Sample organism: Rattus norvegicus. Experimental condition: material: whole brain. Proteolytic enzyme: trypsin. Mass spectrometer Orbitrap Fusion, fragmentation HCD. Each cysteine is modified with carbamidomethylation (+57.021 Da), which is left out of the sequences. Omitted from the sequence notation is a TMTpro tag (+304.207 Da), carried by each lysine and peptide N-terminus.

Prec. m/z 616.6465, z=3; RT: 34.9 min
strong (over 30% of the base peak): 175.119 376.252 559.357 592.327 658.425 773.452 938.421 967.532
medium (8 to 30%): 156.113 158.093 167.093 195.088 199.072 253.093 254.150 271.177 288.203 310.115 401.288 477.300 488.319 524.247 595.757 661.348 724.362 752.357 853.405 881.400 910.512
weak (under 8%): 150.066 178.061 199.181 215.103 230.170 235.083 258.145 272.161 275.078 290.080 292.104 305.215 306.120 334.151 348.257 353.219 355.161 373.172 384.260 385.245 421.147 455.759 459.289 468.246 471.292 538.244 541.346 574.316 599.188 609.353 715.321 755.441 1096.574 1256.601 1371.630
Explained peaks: 175.119 y1 +R, 288.203 y2 +L, 401.288 y3 +L, 488.319 y4 +S, 559.357 y5 +A, 658.425 y6 +V, 773.452 y7 +D, 910.512 y8 +H, 455.759 y8^2, 967.532 y9 +G, 1096.574 y10 +E, 1256.601 y11 +C, 1371.630 y12 +D, 376.252 b1 +A, 477.300 b2 +T, 592.327 b3 +D, 752.357 b4 +C, 881.400 b5 +E, 938.421 b6 +G, 538.244 b7^2 +H, 595.757 b8^2 +D, 158.093 y1-NH3, 271.177 y2-NH3, 384.260 y3-NH3, 471.292 y4-NH3, 541.346 y5-H2O, 755.441 y7-H2O, 459.289 b2-H2O, 574.316 b3-H2O, 715.321 b11-H2O^2, 348.257 a1, 724.362 a4, 853.405 a5, 167.093 GH-CO internal, 195.088 GH internal, 215.103 DV internal, 253.093 HD internal, 254.150 ASL-H2O internal, 258.145 VAS internal, 272.161 ASL internal, 290.080 CE internal, 310.115 GHD internal, 373.172 DVAS internal, 385.245 ASLL internal, 305.215 cleaved tag
Hits:
* ATDCEGHDVASLLR - confident
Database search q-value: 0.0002 | Neutral mass: 1846.918 Da | Order not shown by the fragments: none